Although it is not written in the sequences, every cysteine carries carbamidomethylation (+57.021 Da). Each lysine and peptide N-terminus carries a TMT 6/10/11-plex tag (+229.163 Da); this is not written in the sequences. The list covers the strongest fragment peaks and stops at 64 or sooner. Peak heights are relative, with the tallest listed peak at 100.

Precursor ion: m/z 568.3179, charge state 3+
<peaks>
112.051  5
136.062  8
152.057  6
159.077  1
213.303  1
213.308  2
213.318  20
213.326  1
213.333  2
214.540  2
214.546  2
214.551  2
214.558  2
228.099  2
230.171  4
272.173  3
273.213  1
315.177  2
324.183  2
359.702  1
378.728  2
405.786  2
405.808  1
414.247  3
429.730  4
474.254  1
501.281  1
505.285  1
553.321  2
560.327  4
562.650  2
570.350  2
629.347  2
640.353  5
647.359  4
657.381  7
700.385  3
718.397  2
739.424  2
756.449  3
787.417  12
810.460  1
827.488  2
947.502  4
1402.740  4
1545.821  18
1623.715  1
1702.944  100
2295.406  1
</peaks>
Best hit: ASTASASAAVSAARPR (prob. 0.99)
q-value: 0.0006; Species: Homo sapiens; Neutral mass: 1701.932 Da
Peak labels: 230.171 intact tag, 272.173 y2+, 273.213 a1+, 378.728 y7++, 414.247 y8++, 553.321 y5-NH3+, 560.327 b4+, 562.650 precursor-NH3+++, 570.350 y5+, 629.347 b5-H2O+, 640.353 y6-NH3+, 647.359 b5+, 657.381 y6+, 700.385 b6-H2O+, 718.397 b6+, 739.424 y7-NH3+, 756.449 y7+, 787.417 b7-H2O+, 810.460 y8-NH3+, 827.488 y8+, 947.502 b9+, 1402.740 y15+, 1702.944 precursor+

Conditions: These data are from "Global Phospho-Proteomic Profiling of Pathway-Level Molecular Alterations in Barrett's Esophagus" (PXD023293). Biological source: Homo sapiens. Experimental condition: material: esophageal biopsy; multiplexed: Barrett's esophagus, paired adjacent normal and non-Barrett's control biopsies. The protease used was trypsin. Measured on Q Exactive HF-X. Note that fragments of known charge are reported as if singly charged.